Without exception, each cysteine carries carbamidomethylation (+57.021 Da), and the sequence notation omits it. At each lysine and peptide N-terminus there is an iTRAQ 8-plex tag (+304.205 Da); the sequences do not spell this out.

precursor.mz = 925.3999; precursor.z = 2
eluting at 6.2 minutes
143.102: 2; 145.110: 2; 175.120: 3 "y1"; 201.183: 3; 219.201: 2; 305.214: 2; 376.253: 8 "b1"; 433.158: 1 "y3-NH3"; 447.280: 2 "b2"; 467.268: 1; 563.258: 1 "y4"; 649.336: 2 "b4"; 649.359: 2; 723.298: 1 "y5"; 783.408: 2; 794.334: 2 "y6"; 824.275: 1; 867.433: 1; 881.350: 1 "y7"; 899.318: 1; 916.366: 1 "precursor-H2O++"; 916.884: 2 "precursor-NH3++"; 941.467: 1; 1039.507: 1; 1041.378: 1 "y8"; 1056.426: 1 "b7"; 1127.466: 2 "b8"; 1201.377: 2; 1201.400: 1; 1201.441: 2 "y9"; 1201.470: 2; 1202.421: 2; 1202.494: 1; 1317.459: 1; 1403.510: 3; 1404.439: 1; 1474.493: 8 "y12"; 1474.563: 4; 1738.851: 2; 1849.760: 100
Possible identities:
  AASDCCSACICDR | 99%
Mods: only the fixed ones | Molecular formula: C62[13C]7H116N23[15N]O27S4 | Calculated mass: 1848.7530 Da | Precursor error: +17.4 ppm | Measured neutral mass: 1848.785 Da | Order not fixed by the main ion series: S3-D4, I10-D12

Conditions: In terms of species, the sample is from Arachis hypogaea. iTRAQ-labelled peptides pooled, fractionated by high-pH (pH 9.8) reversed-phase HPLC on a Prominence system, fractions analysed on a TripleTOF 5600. Recorded for this sample: run type: fraction series; material: shell; extract: high-pH reversed-phase peptide fraction; itraq channels: mixed treatment conditions. The protein sample was treated with trypsin for digestion. Instrument used: TripleTOF 5600.